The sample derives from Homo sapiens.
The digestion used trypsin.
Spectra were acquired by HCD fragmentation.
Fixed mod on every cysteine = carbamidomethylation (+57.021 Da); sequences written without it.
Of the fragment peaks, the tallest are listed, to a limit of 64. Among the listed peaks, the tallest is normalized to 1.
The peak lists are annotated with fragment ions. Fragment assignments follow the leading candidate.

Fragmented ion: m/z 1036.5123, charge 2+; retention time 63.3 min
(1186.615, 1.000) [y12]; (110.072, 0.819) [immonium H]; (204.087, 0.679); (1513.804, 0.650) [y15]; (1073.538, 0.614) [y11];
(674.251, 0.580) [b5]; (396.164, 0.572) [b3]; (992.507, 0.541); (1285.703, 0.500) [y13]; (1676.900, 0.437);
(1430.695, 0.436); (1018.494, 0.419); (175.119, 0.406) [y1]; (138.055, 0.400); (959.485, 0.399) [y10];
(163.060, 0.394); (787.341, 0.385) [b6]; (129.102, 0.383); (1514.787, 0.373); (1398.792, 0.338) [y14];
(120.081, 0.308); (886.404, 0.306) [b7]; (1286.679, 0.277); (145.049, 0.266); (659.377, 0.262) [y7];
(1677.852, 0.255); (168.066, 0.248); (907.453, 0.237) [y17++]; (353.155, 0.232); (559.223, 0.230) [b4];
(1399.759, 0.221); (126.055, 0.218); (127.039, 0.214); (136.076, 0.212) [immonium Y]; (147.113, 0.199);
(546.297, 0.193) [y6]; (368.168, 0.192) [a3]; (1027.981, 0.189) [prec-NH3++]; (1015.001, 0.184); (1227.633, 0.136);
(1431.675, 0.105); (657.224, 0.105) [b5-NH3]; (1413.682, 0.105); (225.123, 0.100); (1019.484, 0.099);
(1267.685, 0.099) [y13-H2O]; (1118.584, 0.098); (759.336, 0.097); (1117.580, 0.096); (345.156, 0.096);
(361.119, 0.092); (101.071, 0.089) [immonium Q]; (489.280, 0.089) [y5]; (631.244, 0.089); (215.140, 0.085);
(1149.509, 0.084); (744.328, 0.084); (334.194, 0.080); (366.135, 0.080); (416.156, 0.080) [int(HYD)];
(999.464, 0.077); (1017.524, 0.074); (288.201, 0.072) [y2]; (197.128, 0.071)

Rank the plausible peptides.
1. [+43.0058]-SQHYDLVLNGNEIGGGSIR, 99%

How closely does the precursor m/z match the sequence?
Theoretical m/z 1036.5114; mass error +0.9 ppm.

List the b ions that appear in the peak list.
b3, b4, b5, b6 and b7.

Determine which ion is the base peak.
m/z 1186.615: y12, the last 12 residues (LNGNEIGGGSIR), charge 1+.

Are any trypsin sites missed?
No missed sites.